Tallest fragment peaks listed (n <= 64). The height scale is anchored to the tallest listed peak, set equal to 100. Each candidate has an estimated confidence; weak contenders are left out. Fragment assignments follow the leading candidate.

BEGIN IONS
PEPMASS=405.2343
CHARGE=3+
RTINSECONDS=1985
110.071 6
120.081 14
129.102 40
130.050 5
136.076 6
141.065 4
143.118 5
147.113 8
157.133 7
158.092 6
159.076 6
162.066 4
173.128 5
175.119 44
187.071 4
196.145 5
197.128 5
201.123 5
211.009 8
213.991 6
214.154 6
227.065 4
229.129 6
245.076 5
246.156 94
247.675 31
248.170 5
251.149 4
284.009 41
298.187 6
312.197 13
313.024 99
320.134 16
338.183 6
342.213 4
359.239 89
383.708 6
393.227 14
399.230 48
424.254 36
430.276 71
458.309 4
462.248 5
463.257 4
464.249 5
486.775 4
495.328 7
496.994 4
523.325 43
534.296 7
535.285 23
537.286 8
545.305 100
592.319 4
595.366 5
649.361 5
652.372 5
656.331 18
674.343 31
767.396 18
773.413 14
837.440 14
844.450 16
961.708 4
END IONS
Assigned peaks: 175.12: y1, 246.16: y2, 359.24: y3, 430.28: y4, 545.31: y5, 674.34: y6, 773.41: y7, 844.45: y8, 486.78: y9(2+), 158.09: y1-NH3, 229.13: y2-NH3, 342.21: y3-NH3, 656.33: y6-H2O, 424.25: b4-NH3, 523.33: b5-NH3, 767.40: b7-NH3, 383.71: b7-H2O(2+), 837.44: b8-H2O, 214.15: a2, 399.23: prec-H2O(3+), 159.08: internal DA-CO, 187.07: internal DA, 227.07: internal ED-H2O, 245.08: internal ED
Peptide call: QLKAVEDAIAR
Confidence: 99%
Formula: C52H92N16O17
Calculated monoisotopic mass: 1212.6826 Da
Precursor error: -1.3 ppm
Matched intensity: 60%
Backbone bonds with an ion: 9 of 10
Taxon: Homo sapiens
Precursor neutral mass: 1212.681 Da
Order taken from the database: Q1-L2

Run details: The analysed material came from Homo sapiens. Proteins were cut into peptides with trypsin. Which fragmentation method? HCD.